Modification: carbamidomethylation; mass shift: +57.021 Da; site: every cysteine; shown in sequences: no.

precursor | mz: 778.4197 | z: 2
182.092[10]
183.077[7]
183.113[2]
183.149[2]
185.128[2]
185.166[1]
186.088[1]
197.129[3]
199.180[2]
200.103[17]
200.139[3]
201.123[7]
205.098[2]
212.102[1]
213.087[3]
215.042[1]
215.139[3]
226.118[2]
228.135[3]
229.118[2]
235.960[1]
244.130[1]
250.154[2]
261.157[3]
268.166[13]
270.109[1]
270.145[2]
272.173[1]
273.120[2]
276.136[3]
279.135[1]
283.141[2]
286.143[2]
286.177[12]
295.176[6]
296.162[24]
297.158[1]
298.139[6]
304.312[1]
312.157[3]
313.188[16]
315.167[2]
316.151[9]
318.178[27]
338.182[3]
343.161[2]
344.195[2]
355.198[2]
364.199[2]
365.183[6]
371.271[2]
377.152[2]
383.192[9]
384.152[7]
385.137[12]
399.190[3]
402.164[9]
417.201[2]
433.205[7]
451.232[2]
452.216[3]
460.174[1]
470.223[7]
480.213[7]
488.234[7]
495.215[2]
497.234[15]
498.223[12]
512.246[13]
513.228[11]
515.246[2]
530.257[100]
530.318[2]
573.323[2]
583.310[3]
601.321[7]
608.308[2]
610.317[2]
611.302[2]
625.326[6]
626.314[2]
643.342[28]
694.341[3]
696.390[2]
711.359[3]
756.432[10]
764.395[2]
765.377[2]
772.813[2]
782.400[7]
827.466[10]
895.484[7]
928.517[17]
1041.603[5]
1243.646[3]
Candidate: QALSDITAILPDGNK (0.99)
Precursor mass error: -0.3 ppm
Bonds covered: 11 of 14
Residues the ladder does not order: Q1-A2, S4-D5, N14-K15
Identified fragments:
261.16	y(2)
318.18	y(3)
433.21	y(4)
530.26	y(5)
643.34	y(6)
756.43	y(7)
827.47	y(8)
928.52	y(9)
1041.60	y(10)
1243.65	y(12)
200.10	b(2)
313.19	b(3)
515.25	b(5)
244.13	y(2)-NH3
512.25	y(5)-H2O
513.23	y(5)-NH3
625.33	y(6)-H2O
626.31	y(6)-NH3
182.09	b(2)-H2O
183.08	b(2)-NH3
295.18	b(3)-H2O
296.16	b(3)-NH3
383.19	b(4)-NH3
497.23	b(5)-H2O
498.22	b(5)-NH3
610.32	b(6)-H2O
611.30	b(6)-NH3
782.40	b(8)-H2O
895.48	b(9)-H2O
183.11	internal-LS-H2O
185.13	internal-AL
197.13	internal-IT-H2O
201.12	internal-LS
213.09	internal-PD
215.14	internal-IT
229.12	internal-DI
268.17	internal-ITA-H2O
270.11	internal-PDG
286.18	internal-ITA
298.14	internal-LSD-H2O
316.15	internal-LSD
384.15	internal-PDGN
417.20	internal-SDIT

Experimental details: Experimental condition: organism: Escherichia coli prey with Bdellovibrio bacteriovorus predator; strain: B. bacteriovorus HD100 Δbd0875 on E. coli S17-1; material: empty bdelloplasts enriched by Percoll gradient; genotype: predator deletion of bd0875 (MIDAS adhesin). Protein cleavage by trypsin. Fragmentation: HCD; instrument: Q Exactive.